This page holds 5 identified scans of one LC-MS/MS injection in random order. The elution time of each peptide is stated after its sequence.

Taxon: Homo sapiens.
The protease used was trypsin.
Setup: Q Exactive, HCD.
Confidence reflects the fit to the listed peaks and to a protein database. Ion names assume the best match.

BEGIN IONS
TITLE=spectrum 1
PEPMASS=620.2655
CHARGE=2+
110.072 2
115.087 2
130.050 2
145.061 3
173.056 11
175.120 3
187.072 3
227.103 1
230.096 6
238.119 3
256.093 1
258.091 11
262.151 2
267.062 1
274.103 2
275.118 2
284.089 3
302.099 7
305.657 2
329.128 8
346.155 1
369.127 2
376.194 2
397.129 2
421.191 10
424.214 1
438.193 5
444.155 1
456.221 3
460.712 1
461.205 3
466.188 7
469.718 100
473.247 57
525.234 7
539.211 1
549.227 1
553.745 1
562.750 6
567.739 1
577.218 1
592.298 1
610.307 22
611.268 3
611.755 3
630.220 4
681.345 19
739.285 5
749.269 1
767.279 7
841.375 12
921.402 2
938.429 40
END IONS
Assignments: y1 +R at 175.120, y2 +S at 262.151, y3 +N at 376.194, y4 +P at 473.247, y5 +H at 610.307, y5++ at 305.657, y6 +A at 681.345, y7 +C[Carbamidomethyl] at 841.375, y7++ at 421.191, y8 +P at 938.429, y8++ at 469.718, y10++ +GE at 562.750, b2 +DG at 173.056, b3 +E at 302.099, b6 +PC[Carbamidomethyl]A at 630.220, b7 +H at 767.279, y4-NH3 at 456.221, y5-H2O at 592.298, y8-NH3 at 921.402, y8-H2O++ at 460.712, y8-NH3++ at 461.205, y9-H2O++ at 525.234, y10-H2O++ at 553.745, b3-H2O at 284.089, b7-H2O at 749.269, a2 at 145.061, a3 at 274.103, a7 at 739.285, precursor-NH3++ at 611.755, internal GE at 187.072, internal EP at 227.103, internal PC[Carbamidomethyl]-CO at 230.096, internal PC[Carbamidomethyl] at 258.091, internal PC[Carbamidomethyl]A at 329.128, internal GEPC[Carbamidomethyl] at 444.155, internal PC[Carbamidomethyl]AH at 466.188, immonium H at 110.072
Hits:
#1 DGEPC[Carbamidomethyl]AHPNSR | firm
RT: 15.5 min

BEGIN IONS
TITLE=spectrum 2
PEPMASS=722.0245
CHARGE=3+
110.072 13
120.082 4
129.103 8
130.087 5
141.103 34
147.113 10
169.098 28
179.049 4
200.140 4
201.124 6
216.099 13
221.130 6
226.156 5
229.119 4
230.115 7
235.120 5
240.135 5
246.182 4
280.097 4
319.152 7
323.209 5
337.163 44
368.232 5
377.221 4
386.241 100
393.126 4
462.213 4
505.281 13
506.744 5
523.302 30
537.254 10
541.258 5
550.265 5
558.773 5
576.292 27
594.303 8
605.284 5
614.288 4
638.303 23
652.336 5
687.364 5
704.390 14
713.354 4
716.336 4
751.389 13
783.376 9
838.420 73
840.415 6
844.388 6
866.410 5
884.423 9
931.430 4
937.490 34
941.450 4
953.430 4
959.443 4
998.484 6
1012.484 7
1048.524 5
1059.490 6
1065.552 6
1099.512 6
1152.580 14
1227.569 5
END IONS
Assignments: y1 +K at 147.113, y2 +V at 246.182, y3 +M at 377.221, y4 +C[Carbamidomethyl] at 537.254, y5 +T at 638.303, y6 +I at 751.389, y7 +S at 838.420, y8 +V at 937.490, y9 +Q at 1065.552, y10 +S at 1152.580, y17++ at 998.484, b2 +AP at 169.098, b6 at 652.336, b7 +M at 783.376, b8 +T at 884.423, b9 +Q at 1012.484, b9++ at 506.744, b10 +S at 1099.512, b10++ at 550.265, b11 +Q at 1227.569, b11++ at 614.288, y1-H2O at 129.103, y1-NH3 at 130.087, y9-NH3 at 1048.524, y16-NH3++ at 941.450, b5-H2O at 505.281, b8-H2O at 866.410, b10-H2O++ at 541.258, b11-H2O++ at 605.284, a2 at 141.103, internal SI at 201.124, internal QS at 216.099, internal PK at 226.156, internal TQ at 230.115, internal PPK at 323.209, internal TC[Carbamidomethyl]M at 393.126, internal PKEEMT at 716.336
Hits:
#1 APPKEEMTQSQVSITC[Carbamidomethyl]MVK | firm
RT: 39.3 min

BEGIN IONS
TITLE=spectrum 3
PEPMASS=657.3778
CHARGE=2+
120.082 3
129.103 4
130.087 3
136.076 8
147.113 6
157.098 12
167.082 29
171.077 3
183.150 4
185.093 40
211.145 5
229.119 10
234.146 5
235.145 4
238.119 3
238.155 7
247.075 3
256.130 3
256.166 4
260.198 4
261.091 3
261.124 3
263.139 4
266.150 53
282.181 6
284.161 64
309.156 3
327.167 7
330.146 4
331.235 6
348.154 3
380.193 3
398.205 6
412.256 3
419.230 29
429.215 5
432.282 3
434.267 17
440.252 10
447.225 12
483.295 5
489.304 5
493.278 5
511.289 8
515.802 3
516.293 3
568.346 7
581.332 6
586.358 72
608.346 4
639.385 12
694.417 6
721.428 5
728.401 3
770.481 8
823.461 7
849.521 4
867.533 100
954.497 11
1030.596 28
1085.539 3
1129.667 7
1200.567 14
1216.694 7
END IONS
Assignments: y1 +K at 147.113, y2 +L at 260.198, y3 +A at 331.235, y4 +T at 432.282, y5 +G at 489.304, y6 +P at 586.358, y8 +LA at 770.481, y9 +P at 867.533, y9++ at 434.267, y10 +Y at 1030.596, y10++ at 515.802, y11 +V at 1129.667, y12 +S at 1216.694, b2 +PS at 185.093, b3 +V at 284.161, b4 +Y at 447.225, b7 +PLA at 728.401, y1-H2O at 129.103, y1-NH3 at 130.087, y6-H2O at 568.346, y7-H2O at 639.385, y9-H2O at 849.521, b2-H2O at 167.082, b3-H2O at 266.150, b4-H2O at 429.215, a2 at 157.098, a3 at 256.166, a4 at 419.230, internal PL-CO at 183.150, internal PL at 211.145, internal VY-CO at 235.145, internal PGT-H2O at 238.119, internal PGT at 256.130, internal YP at 261.124, internal VY at 263.139, internal PLA at 282.181, internal APGT at 327.167, internal PGTAL at 440.252, immonium Y at 136.076
Hits:
#1 PSVYPLAPGTALK | firm
RT: 57.2 min

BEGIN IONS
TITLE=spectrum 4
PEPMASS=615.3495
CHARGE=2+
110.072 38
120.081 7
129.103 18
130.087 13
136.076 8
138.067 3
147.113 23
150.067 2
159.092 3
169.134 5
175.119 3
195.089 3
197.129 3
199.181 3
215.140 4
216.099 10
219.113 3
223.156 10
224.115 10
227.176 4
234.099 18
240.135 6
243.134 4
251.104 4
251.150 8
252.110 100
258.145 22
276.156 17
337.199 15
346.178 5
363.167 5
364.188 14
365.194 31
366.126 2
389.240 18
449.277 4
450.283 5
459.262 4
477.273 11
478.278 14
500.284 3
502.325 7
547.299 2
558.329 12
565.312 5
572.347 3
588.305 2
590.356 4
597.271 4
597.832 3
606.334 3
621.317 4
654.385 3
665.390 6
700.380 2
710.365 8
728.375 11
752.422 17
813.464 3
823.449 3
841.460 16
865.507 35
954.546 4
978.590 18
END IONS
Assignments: y1 +K at 147.113, y2 +E at 276.156, y3 +L at 389.240, y4 +L at 502.325, y5 +Y at 665.390, y6 +S at 752.422, y7 +L at 865.507, y8 +I at 978.590, y9++ +H at 558.329, b3 +GGH at 252.110, b4 +I at 365.194, b5 +L at 478.278, b6 +S at 565.312, b7 +Y at 728.375, b8 +L at 841.460, b9 +L at 954.546, y1-H2O at 129.103, y1-NH3 at 130.087, y2-H2O at 258.145, b3-H2O at 234.099, b6-H2O at 547.299, b7-H2O at 710.365, b8-H2O at 823.449, a3 at 224.115, a4 at 337.199, a5 at 450.283, a7 at 700.380, a8 at 813.464, internal GH at 195.089, internal IL-CO at 199.181, internal LE-CO at 215.140, internal HI-CO at 223.156, internal IL at 227.176, internal LE at 243.134, internal SY at 251.104, internal HI at 251.150, internal LSY-H2O at 346.178, internal LSY at 364.188, internal ILSY at 477.273, immonium H at 110.072, immonium Y at 136.076
Hits:
#1 GGHILSYLLEK | good
RT: 55.2 min

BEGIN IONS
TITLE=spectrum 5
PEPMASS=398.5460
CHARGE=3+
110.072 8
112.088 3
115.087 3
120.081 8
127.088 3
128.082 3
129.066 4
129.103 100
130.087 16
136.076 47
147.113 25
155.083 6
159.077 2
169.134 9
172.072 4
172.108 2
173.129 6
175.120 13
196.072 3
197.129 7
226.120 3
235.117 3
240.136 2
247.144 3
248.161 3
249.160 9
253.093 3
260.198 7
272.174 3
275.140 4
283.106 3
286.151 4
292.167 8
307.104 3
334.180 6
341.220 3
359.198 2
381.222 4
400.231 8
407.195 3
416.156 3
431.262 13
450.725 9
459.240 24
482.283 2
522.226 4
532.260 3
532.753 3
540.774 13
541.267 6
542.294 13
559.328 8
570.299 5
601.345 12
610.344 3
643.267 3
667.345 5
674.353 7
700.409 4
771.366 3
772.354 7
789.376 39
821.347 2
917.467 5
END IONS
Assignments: y1 +K at 147.113, y2 +L at 260.198, y4 +GN at 431.262, y5 +Q at 559.328, y6 +N[Deamidated] at 674.353, y7 +D at 789.376, y8 +K at 917.467, y8++ at 459.240, y9++ +Y at 540.774, y1-H2O at 129.103, y1-NH3 at 130.087, y5-NH3 at 542.294, y7-H2O at 771.366, y7-NH3 at 772.354, y8-NH3++ at 450.725, y9-NH3++ at 532.260, a2 at 249.160, internal GN at 172.072, internal YK at 292.167, internal YKD at 407.195, immonium Y at 136.076
Hits:
#1 LYKDN[Deamidated]QGNLK | good
#2 LYKDNQ[Deamidated]GNLK | speculative
Positional isomers that this scan does not fully resolve.
RT: 14.3 min